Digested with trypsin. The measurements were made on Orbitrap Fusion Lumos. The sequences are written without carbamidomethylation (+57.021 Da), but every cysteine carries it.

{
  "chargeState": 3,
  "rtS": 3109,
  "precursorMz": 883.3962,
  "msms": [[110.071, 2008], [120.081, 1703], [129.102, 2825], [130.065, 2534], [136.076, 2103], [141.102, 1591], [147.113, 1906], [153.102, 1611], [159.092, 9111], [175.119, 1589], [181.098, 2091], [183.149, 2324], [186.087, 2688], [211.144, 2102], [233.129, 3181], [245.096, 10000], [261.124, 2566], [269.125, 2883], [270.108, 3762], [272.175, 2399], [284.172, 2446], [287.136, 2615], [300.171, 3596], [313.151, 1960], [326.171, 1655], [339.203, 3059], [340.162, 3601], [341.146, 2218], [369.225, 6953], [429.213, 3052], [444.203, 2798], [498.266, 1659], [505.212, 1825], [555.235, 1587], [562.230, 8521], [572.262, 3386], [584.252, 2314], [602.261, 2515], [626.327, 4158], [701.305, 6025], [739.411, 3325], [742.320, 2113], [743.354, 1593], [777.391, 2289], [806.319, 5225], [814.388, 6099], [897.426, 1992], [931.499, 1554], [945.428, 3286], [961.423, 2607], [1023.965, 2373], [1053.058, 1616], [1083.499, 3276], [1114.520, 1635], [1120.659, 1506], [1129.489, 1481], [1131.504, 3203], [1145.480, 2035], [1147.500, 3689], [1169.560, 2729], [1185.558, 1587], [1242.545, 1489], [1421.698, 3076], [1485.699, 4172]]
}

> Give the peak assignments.
imm H 110.071
y1-H2O 129.102
imm Y 136.076
y1 147.113
imm W 159.092
internal PL-CO 183.149
b2 186.087
internal PL 211.144
internal PY-CO 233.129
internal PM[Oxidation] 245.096
internal PY 261.124
b3-H2O 269.125
b3-NH3 270.108
y2 284.172
b3 287.136
internal DPL 326.171
internal PLQ 339.203
b4-H2O 340.162
b4-NH3 341.146
y3 444.203
internal PM[Oxidation]PY 505.212
y4-NH3 555.235
internal PYWD 562.230
y4 572.262
b6-H2O 584.252
b6 602.261
y5 701.305
y11²⁺ 743.354
internal PM[Oxidation]PYWD 806.319
y6 814.388
y7-CH4SO 897.426
y7 961.423
y15²⁺ 1023.965
y8-CH4SO 1083.499
y8-H2O 1129.489
b10-H2O 1145.480
y8 1147.500
y11-CH4SO 1421.698
y11 1485.699

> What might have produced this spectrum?
QGTAPM[Oxidation]PYWDPLQWM[Oxidation]IEQCHK
Conf.: high, 99%
Other candidates: none close
Likely co-fragmented peptide: WTDKVM[Oxidation]ELM[Oxidation]DTVDEWIQEPPR, 3+, precursor 884.08. Ions: y1 175.119, y3 369.225, y4 498.266, y5 626.327, y6 739.411, y9 1169.560